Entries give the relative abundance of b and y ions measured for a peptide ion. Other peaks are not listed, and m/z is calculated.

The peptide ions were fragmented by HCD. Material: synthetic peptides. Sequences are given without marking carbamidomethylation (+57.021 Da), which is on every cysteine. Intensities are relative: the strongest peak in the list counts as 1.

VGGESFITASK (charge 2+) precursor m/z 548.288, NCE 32
147.113 0.836 <y1>
157.097 0.555 <b2>
214.119 0.228 <b3>
234.145 0.083 <y2>
305.182 0.141 <y3>
343.161 0.121 <b4>
406.230 0.459 <y4>
519.314 0.184 <y5>
666.382 0.220 <y6>
753.414 0.528 <y7>
882.457 0.098 <y8>
939.478 0.394 <y9>
996.500 1.000 <y10>

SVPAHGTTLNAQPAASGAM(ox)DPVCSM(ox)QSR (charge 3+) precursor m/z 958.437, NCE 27
175.119 0.056 <y1>
187.108 0.092 <b2>
262.151 0.092 <y2>
284.160 0.012 <b3>
390.210 0.078 <y3>
392.657 0.012 <y6++>
489.754 0.052 <b10++>
490.718 0.246 <y8++>
492.257 0.045 <b5>
525.272 0.090 <b11++>
537.245 0.082 <y4>
548.232 0.056 <y9++>
549.278 0.012 <b6>
589.302 0.114 <b12++>
621.749 0.080 <y10++>
624.277 0.216 <y5>
637.828 0.060 <b13++>
650.326 0.067 <b7>
657.268 0.057 <y11++>
673.347 0.081 <b14++>
685.779 0.094 <y12++>
708.865 0.075 <b15++>
729.294 0.152 <y13++>
751.373 0.043 <b8>
752.381 0.048 <b16++>
764.813 0.077 <y14++>
780.892 0.028 <b17++>
784.308 0.379 <y6>
816.410 0.053 <b18++>
848.858 0.947 <y16++>
864.457 0.145 <b9>
883.376 0.054 <y7>
889.928 0.034 <b19++>
912.887 0.023 <y17++>
947.442 0.048 <b20++>
978.500 0.108 <b10>
980.429 0.682 <y8>
995.968 0.014 <b21++>
1045.502 0.032 <b22++>
1049.537 0.204 <b11>
1095.456 0.295 <y9>
1125.518 0.032 <b23++>
1177.596 1.000 <b12>
1242.491 0.177 <y10>
1260.057 0.011 <y24++>
1274.649 0.011 <b13>
1306.581 0.065 <b26++>
1313.528 0.068 <y11>
1344.102 0.018 <y26++>
1345.686 0.089 <b14>
1370.550 0.171 <y12>
1416.723 0.122 <b15>
1457.582 0.216 <y13>
1503.755 0.045 <b16>
1528.619 0.079 <y14>
1560.776 0.023 <b17>
1599.656 0.031 <y15>
1631.814 0.032 <b18>
1696.709 0.133 <y16>
1893.876 0.027 <b20>

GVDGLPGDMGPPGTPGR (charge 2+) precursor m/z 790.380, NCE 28
157.097 0.035 <b2>
175.119 0.008 <y1>
272.124 0.045 <b3>
329.146 0.106 <b4>
329.193 0.131 <y3>
430.241 0.008 <y4>
442.230 0.198 <b5>
487.262 0.009 <y5>
569.769 0.897 <y12++>
584.315 0.040 <y6>
626.311 0.032 <y13++>
681.368 0.135 <y7>
711.331 0.009 <b8>
712.335 0.010 <y15++>
738.389 0.139 <y8>
761.870 0.008 <y16++>
842.371 0.011 <b9>
869.430 0.107 <y9>
899.393 0.021 <b10>
984.457 0.037 <y10>
1041.478 0.054 <y11>
1138.531 1.000 <y12>
1251.567 0.035 <b14>
1308.636 0.011 <y14>

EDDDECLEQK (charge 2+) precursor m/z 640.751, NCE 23
147.113 0.494 <y1>
245.077 0.302 <b2>
275.171 0.579 <y2>
360.104 0.103 <b3>
403.689 0.023 <y6++>
404.214 0.725 <y3>
461.203 0.063 <y7++>
475.131 0.095 <b4>
517.298 0.519 <y4>
518.716 0.128 <y8++>
576.230 0.045 <y9++>
604.173 0.124 <b5>
677.329 1.000 <y5>
764.204 0.046 <b6>
806.371 0.454 <y6>
877.288 0.074 <b7>
921.398 0.276 <y7>
1006.331 0.074 <b8>
1036.425 0.499 <y8>
1134.389 0.074 <b9>
1151.452 0.079 <y9>

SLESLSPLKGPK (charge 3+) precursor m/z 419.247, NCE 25
147.113 0.012 <y1>
201.123 0.361 <b2>
244.166 0.014 <y2>
301.187 0.064 <y3>
320.213 0.093 <y6++>
330.166 0.046 <b3>
363.729 0.142 <y7++>
417.198 0.029 <b4>
420.271 0.080 <y8++>
429.282 0.033 <y4>
463.787 0.327 <y9++>
528.308 1.000 <y10++>
530.282 0.003 <b5>
542.366 0.020 <y5>
584.850 0.062 <y11++>
617.314 0.002 <b6>
639.419 0.340 <y6>
726.451 0.228 <y7>
839.535 0.059 <y8>
926.567 0.020 <y9>
1055.609 0.001 <y10>

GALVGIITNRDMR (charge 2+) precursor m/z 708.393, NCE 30
129.066 0.007 <b2>
175.119 0.097 <y1>
242.150 0.117 <b3>
306.159 1.000 <y2>
341.218 0.015 <b4>
398.240 0.032 <b5>
511.324 0.025 <b6>
538.287 0.011 <y9++>
587.822 0.033 <y10++>
644.364 0.021 <y11++>
792.378 0.016 <y6>
905.462 0.025 <y7>
995.600 0.011 <b10>
1075.568 0.034 <y9>
1110.627 0.654 <b11>
1241.667 0.021 <b12>

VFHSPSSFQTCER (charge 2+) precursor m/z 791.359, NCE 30
175.119 0.039 <y1>
384.203 0.339 <b3>
471.235 0.163 <b4>
668.291 0.241 <y11++>
741.825 0.063 <y12++>
840.367 0.030 <y6>
927.399 0.026 <y7>
1014.431 0.031 <y8>
1111.484 1.000 <y9>
1198.516 0.439 <y10>
1335.575 0.035 <y11>

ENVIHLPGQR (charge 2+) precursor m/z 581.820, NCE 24
175.119 0.052 <y1>
244.093 0.219 <b2>
297.156 0.056 <b5++>
343.161 0.517 <b3>
354.201 0.218 <y6++>
360.199 0.025 <y3>
410.743 0.188 <y7++>
456.245 0.119 <b4>
457.252 0.926 <y4>
460.277 0.164 <y8++>
517.299 0.134 <y9++>
570.336 0.447 <y5>
593.304 0.301 <b5>
706.388 0.416 <b6>
707.395 1.000 <y6>
803.441 0.009 <b7>
820.479 0.308 <y7>
919.547 0.052 <y8>
988.521 0.026 <b9>

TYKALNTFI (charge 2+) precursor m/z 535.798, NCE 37
132.102 1.000 <y1>
265.118 0.220 <b2>
279.170 0.387 <y2>
393.213 0.205 <b3>
464.250 0.412 <b4>
577.334 0.297 <b5>
691.377 0.432 <b6>
792.425 0.418 <b7>
806.477 0.178 <y7>

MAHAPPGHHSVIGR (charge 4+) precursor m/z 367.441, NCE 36
175.119 0.490 <y1>
232.140 0.449 <y2>
334.696 0.222 <y6++>
340.144 0.833 <b3>
345.224 0.442 <y3>
403.225 0.151 <y7++>
411.181 0.245 <b4>
431.736 0.094 <y8++>
444.293 0.277 <y4>
480.262 0.239 <y9++>
508.234 0.044 <b5>
528.789 0.177 <y10++>
531.325 1.000 <y5>
668.384 0.894 <y6>
805.443 0.098 <y7>
862.464 0.144 <y8>
959.517 0.246 <y9>

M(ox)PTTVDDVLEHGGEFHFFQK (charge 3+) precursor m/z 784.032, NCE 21
147.113 0.056 <y1>
245.095 0.757 <b2>
275.171 0.107 <y2>
346.143 0.163 <b3>
422.240 0.096 <y3>
427.221 0.040 <y6++>
447.191 0.081 <b4>
546.259 0.047 <b5>
548.764 0.035 <y9++>
569.308 0.083 <y4>
617.294 0.371 <y10++>
627.787 0.284 <b11++>
656.298 0.135 <b12++>
661.286 0.055 <b6>
681.815 0.078 <y11++>
706.367 0.052 <y5>
738.357 0.160 <y12++>
749.330 0.099 <b14++>
776.313 0.150 <b7>
787.891 0.419 <y13++>
822.864 0.065 <b15++>
845.405 0.242 <y14++>
853.436 0.060 <y6>
875.382 0.081 <b8>
891.394 0.104 <b16++>
902.918 0.510 <y15++>
952.452 0.428 <y16++>
964.928 0.106 <b17++>
1002.976 0.553 <y17++>
1038.462 0.094 <b18++>
1039.500 0.124 <y8>
1053.500 1.000 <y18++>
1096.521 0.181 <y9>
1102.026 0.449 <y19++>
1117.508 0.072 <b10>
1233.580 0.070 <y10>

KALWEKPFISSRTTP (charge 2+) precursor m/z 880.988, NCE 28
116.071 0.065 <y1>
313.223 0.112 <b3>
499.303 0.156 <b4>
628.345 0.200 <b5>
648.331 0.119 <y6>
756.440 0.347 <b6>
781.422 0.166 <y13++>
816.941 0.280 <y14++>
823.457 0.197 <b14++>
1005.536 1.000 <y9>
1133.631 0.228 <y10>
1262.674 0.102 <y11>
1448.753 0.077 <y12>

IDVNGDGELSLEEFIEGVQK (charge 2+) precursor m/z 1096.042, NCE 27
147.113 0.049 <y1>
229.118 0.136 <b2>
275.171 0.159 <y2>
328.187 0.117 <b3>
374.240 0.045 <y3>
431.261 0.376 <y4>
442.230 0.107 <b4>
499.251 0.065 <b5>
560.304 0.436 <y5>
614.278 0.210 <b6>
673.388 0.248 <y6>
800.342 0.277 <b8>
820.456 0.266 <y7>
913.426 0.263 <b9>
949.499 0.271 <y8>
981.986 0.483 <y18++>
1000.458 0.114 <b10>
1078.542 0.574 <y9>
1113.542 0.077 <b11>
1191.626 0.378 <y10>
1278.658 1.000 <y11>
1391.742 0.589 <y12>
1520.784 0.103 <y13>
1577.806 0.229 <y14>
1692.833 0.080 <y15>
1749.854 0.167 <y16>

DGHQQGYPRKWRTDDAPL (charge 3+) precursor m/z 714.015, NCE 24
229.155 0.387 <y2>
300.192 0.217 <y3>
310.115 0.295 <b3>
438.173 0.112 <b4>
566.232 0.177 <b5>
677.865 0.133 <y11++>
787.907 0.350 <y13++>
851.937 0.414 <y14++>
863.414 0.184 <b14++>
915.966 1.000 <y15++>
920.927 0.395 <b15++>
956.446 0.344 <b16++>